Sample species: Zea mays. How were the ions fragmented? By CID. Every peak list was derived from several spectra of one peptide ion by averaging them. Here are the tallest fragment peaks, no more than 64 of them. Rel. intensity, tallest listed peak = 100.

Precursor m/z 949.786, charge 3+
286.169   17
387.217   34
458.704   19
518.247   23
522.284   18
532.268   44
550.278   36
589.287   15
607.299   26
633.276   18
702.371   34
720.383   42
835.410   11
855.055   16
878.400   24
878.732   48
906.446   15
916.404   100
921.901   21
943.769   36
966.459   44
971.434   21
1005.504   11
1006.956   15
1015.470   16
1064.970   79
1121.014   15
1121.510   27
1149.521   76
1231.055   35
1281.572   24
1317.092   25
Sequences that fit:
1) TLATYGIN[+0.9840]AVC[+57.0215]THLGC[+57.0215]VVPWN[+0.9840]GAENK - fairly high
PTMs: deamidation on N8, carbamidomethylation on C11, carbamidomethylation on C16 and deamidation on N21
Peak annotations: {"286.17": "b3", "387.22": "b4", "458.70": "y8++", "518.25": "y5", "522.28": "a5", "532.27": "b5-H2O", "550.28": "b5", "589.29": "b6-H2O", "607.30": "b6", "633.28": "y6", "702.37": "b7-H2O", "720.38": "b7", "835.41": "b8", "878.40": "y24+++", "878.73": "y24+++ M+1", "906.45": "b9", "916.40": "y8", "921.90": "y16++", "943.77": "precursor-H2O+++", "966.46": "b18++", "971.43": "y17++", "1005.50": "b10", "1006.96": "y18++", "1015.47": "y9", "1121.01": "y20++", "1121.51": "y20++ M+1", "1149.52": "y21++", "1231.06": "y22++", "1281.57": "y23++", "1317.09": "y24++"}